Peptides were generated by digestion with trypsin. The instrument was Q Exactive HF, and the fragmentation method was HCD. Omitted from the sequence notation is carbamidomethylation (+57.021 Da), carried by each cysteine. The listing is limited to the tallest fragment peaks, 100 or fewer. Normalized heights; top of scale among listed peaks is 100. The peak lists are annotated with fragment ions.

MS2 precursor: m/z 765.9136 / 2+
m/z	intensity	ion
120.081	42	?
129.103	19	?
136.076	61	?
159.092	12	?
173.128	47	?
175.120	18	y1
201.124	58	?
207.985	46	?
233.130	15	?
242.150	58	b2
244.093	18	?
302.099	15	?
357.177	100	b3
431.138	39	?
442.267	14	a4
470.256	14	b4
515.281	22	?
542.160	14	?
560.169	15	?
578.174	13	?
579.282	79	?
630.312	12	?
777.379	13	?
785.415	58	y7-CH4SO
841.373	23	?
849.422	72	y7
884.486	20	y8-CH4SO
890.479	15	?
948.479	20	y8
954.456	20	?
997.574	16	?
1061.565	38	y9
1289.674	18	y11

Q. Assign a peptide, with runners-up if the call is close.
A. {"IQDIIVPTM(+15.99)DTIR": "very high, 99%"}

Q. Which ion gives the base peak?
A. Peak at m/z 357.177, assigned b3: the first 3 residues (IQD), charge 1+.

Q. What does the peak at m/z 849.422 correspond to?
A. The peak at m/z 849.422 comes from y7, that is, the last 7 residues (PTMDTIR), charge 1+.

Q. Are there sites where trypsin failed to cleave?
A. Count: 0.